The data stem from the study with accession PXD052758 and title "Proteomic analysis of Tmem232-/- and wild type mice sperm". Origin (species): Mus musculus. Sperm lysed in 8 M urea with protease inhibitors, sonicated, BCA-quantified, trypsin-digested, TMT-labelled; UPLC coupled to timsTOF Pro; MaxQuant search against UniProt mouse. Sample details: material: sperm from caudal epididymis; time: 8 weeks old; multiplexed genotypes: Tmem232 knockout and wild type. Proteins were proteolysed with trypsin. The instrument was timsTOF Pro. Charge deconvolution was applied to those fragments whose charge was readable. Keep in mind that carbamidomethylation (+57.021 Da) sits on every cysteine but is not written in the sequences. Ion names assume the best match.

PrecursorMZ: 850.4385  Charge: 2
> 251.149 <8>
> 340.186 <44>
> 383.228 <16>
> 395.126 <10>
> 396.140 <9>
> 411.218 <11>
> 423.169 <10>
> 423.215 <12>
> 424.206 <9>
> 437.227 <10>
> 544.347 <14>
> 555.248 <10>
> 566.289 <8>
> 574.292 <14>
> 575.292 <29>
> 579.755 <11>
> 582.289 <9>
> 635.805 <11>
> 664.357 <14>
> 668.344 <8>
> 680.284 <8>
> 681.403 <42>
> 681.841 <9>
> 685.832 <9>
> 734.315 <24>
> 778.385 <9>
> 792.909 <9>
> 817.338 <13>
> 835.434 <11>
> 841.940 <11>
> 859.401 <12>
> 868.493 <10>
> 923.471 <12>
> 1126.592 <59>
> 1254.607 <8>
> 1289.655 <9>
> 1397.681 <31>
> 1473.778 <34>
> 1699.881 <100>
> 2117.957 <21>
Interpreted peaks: parent = 1699.88 | y9 = 1126.59 | b3 = 340.19 | y6 = 681.40 | y12 = 1473.78 | b11 = 1397.68 | b6 = 734.32 | a4 = 383.23 | y5 = 544.35 | b5 = 574.29 | internal-VWH = 423.22 | b4 = 411.22 | parent-NH3^2+ = 841.94 | internal-YCV = 423.17 | y10 = 1289.66 | y13-H2O^2+ = 792.91
What it could be:
* PELAYCVWHIQVGK (high)
Mods: only the fixed ones | Precursor error: +4.3 ppm | Protein: CUB and zona pellucida-like domain-containing protein 1 (Cuzd1, P70412) | Residues: 175-188 | Organism: Mus musculus | Termini: one end was not made by the enzyme | Stretches of unproven order: P1-E2, V7-W8, I10-Q11, V12-K14